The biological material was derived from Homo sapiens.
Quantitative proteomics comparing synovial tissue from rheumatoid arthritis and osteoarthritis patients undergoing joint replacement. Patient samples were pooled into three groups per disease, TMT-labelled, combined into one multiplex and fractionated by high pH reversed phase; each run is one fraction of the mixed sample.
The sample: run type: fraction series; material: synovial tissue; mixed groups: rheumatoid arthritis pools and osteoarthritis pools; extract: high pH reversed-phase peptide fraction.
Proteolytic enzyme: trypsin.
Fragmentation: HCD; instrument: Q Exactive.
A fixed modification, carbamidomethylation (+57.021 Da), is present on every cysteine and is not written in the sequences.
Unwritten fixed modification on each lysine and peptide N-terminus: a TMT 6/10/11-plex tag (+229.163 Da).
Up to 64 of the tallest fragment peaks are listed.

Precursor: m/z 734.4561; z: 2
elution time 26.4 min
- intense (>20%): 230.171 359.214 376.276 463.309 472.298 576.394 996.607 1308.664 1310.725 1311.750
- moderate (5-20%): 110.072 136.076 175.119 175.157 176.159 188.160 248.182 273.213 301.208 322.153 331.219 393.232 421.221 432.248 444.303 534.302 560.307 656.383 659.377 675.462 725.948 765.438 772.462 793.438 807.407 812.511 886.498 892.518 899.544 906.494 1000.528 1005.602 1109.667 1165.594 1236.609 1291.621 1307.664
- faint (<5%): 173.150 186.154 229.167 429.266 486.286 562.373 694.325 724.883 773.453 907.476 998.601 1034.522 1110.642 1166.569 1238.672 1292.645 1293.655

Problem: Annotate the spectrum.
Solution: 376.276 is y1; 463.309 is y2; 576.394 is y3; 675.462 is y4; 996.607 is y7; 359.214 is b1; 472.298 is b2; 656.383 is b4; 793.438 is b5; 892.518 is b6; 1005.602 is b7; 331.219 is a1; 444.303 is a2; 322.153 is int(PSH); 421.221 is int(PSHV); 534.302 is int(PSHVL); 110.072 is imm H; 230.171 is intact tag

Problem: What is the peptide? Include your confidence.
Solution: EIPSHVLSK
Posterior probability: 0.99

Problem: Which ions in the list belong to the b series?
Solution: b1, b2, b4, b5, b6 and b7.